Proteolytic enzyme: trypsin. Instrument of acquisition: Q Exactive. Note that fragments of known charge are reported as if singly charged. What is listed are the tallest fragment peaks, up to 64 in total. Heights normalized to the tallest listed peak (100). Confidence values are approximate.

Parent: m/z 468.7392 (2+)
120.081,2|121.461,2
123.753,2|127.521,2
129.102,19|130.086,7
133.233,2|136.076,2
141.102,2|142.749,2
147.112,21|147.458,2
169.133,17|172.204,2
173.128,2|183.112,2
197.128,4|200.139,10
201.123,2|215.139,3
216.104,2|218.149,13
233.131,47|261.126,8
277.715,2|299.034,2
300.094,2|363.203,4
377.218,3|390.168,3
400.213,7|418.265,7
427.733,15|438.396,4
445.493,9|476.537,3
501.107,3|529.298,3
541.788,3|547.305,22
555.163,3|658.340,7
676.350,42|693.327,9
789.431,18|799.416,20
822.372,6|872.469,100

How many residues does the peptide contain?
Residues: 8.

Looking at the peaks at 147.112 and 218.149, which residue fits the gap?
The residue mass of alanine (A) is 71.037, which matches the gap of 71.037.

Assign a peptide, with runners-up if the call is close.
M[+15.9949]LEESIAK
Certainty: 99%

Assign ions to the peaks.
129.10 y1-H2O; 130.09 y1-NH3; 147.11 y1; 197.13 b2-CH4SO; 200.14 y2-H2O; 201.12 y2-NH3; 218.15 y2; 233.13 a2; 261.13 b2; 390.17 b3; 418.27 y4; 529.30 y5-H2O; 547.31 y5; 658.34 y6-H2O; 676.35 y6; 789.43 y7

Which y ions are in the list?
y1, y2, y4, y5, y6 and y7.

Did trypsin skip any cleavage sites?
Count: 0.